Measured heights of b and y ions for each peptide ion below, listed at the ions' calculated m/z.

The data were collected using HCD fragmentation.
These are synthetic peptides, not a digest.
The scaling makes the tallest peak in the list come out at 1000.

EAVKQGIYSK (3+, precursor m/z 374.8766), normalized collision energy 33
147.113 : 521 y1
199.108 : 104 y3^2
201.087 : 27 b2
234.145 : 1000 y2
255.650 : 24 y4^2
397.208 : 879 y3
412.237 : 113 y7^2
461.771 : 19 y8^2
497.290 : 9 y9^2
510.292 : 58 y4
567.314 : 169 y5
613.330 : 12 b6
695.372 : 101 y6
823.467 : 32 y7

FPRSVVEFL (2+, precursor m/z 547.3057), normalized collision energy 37
132.102 : 235 y1
245.128 : 8 b2
279.170 : 210 y2
294.169 : 8 b5^2
343.703 : 4 b6^2
401.230 : 39 b3
408.224 : 13 b7^2
488.262 : 54 b4
587.330 : 211 b5
686.398 : 297 b6
815.441 : 1000 b7
849.483 : 13 y7
946.536 : 26 y8
962.509 : 81 b8

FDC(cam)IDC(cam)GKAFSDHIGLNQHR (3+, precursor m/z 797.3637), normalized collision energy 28
175.119 : 297 y1
263.103 : 161 b2
423.133 : 582 b3
487.768 : 296 y8^2
554.279 : 148 y4
588.797 : 127 y10^2
667.363 : 149 y5
697.850 : 441 y12^2
724.385 : 844 y6
777.311 : 473 b13^2
837.469 : 389 y7
870.423 : 529 y15^2
927.937 : 1000 y16^2
984.479 : 311 y17^2
1064.494 : 158 y18^2

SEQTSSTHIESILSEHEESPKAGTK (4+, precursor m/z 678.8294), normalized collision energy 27
147.113 : 24 y1
201.127 : 21 y6^3
217.082 : 612 b2
344.703 : 11 y7^2
345.140 : 131 b3
376.219 : 9 y4
429.683 : 15 b8^2
446.188 : 61 b4
471.572 : 12 y13^3
509.267 : 11 y14^3
538.277 : 23 y15^3
542.275 : 62 y10^2
601.367 : 19 y6
606.796 : 13 y11^2
650.312 : 78 y12^2
650.804 : 83 b12^2
664.673 : 48 y18^3
688.399 : 23 y7
698.355 : 84 y19^3
706.854 : 94 y13^2
707.346 : 68 b13^2
727.366 : 133 y20^3
756.377 : 459 y21^3
763.396 : 27 y14^2
790.059 : 1000 y22^3
806.912 : 75 y15^2
815.384 : 32 b15^2
817.441 : 49 y8
822.386 : 24 b23^3
832.745 : 753 y23^3
858.359 : 11 b8
871.434 : 115 y16^2
927.976 : 76 y17^2
946.484 : 37 y9
948.435 : 12 b17^2
996.505 : 34 y18^2
1083.543 : 18 y10
1090.545 : 19 y20^2
1100.485 : 18 b10
1134.061 : 17 y21^2

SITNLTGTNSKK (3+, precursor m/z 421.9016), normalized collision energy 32
147.113 : 299 y1
201.123 : 380 b2
275.208 : 104 y2
289.169 : 69 y5^2
302.171 : 24 b3
317.680 : 35 y6^2
362.240 : 104 y3
368.203 : 115 y7^2
424.745 : 88 y8^2
476.283 : 156 y4
481.767 : 83 y9^2
532.291 : 155 y10^2
577.330 : 124 y5
634.352 : 716 y6
735.400 : 1000 y7
848.484 : 353 y8
962.527 : 24 y9

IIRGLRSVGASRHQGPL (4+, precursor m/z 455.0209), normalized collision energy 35
132.102 : 107 y1
227.175 : 13 b2
229.155 : 417 y2
286.176 : 40 y3
355.245 : 30 b6^2
422.930 : 130 b12^3
433.236 : 17 y8^2
468.616 : 406 b13^3
476.806 : 28 b9^2
511.302 : 222 b14^3
530.310 : 1000 b15^3
530.969 : 345 y15^3
568.664 : 76 y16^3
633.891 : 132 b12^2

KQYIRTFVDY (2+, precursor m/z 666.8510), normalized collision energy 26
182.081 : 123 y1
257.161 : 96 b2
297.108 : 253 y2
395.732 : 5 b6^2
396.177 : 38 y3
420.224 : 52 b3
469.266 : 116 b7^2
518.801 : 511 b8^2
533.308 : 31 b4
543.245 : 9 y4
576.314 : 1000 b9^2
602.803 : 40 y9^2
689.409 : 46 b5
790.457 : 22 b6
800.394 : 107 y6
913.478 : 140 y7
937.525 : 72 b7
1036.594 : 149 b8
1076.541 : 640 y8
1151.621 : 69 b9
1204.600 : 523 y9

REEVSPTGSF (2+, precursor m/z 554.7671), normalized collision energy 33
166.086 : 783 y1
253.118 : 296 y2
286.151 : 21 b2
301.151 : 32 b5^2
310.140 : 37 y3
349.677 : 21 b6^2
400.201 : 39 b7^2
411.187 : 21 y4
415.194 : 146 b3
428.712 : 10 b8^2
508.240 : 135 y5
514.262 : 240 b4
595.272 : 35 y6
601.294 : 1000 b5
799.394 : 343 b7
856.416 : 492 b8
943.448 : 275 b9

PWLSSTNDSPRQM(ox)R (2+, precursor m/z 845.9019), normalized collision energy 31
175.119 : 228 y1
284.139 : 837 b2
397.223 : 360 b3
450.213 : 62 y3
484.255 : 155 b4
571.287 : 74 b5
647.794 : 40 y11^2
672.335 : 146 b6
703.367 : 59 y5
704.336 : 77 y12^2
786.378 : 53 b7
790.399 : 896 y6
797.376 : 82 y13^2
901.405 : 1000 b8
988.437 : 40 b9
1207.548 : 35 y10
1241.591 : 36 b11
1294.580 : 45 y11
1407.665 : 39 y12
1516.685 : 70 b13

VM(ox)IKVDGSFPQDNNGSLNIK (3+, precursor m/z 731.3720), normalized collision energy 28
147.113 : 67 y1
247.111 : 71 b2
260.197 : 46 y2
360.195 : 35 b3
374.240 : 58 y3
423.723 : 17 b8^2
487.324 : 29 y4
497.257 : 21 b9^2
545.784 : 10 b10^2
551.778 : 20 y10^2
574.356 : 36 y5
600.304 : 1000 y11^2
609.813 : 11 b11^2
631.377 : 108 y6
667.326 : 19 b12^2
673.839 : 51 y12^2
702.385 : 32 b6
724.348 : 12 b13^2
745.420 : 71 y7
759.407 : 20 b7
781.369 : 10 b14^2
846.439 : 102 b8
859.463 : 113 y8
973.503 : 16 y18^2
974.490 : 225 y9
993.507 : 269 b9
1102.549 : 72 y10
1199.601 : 150 y11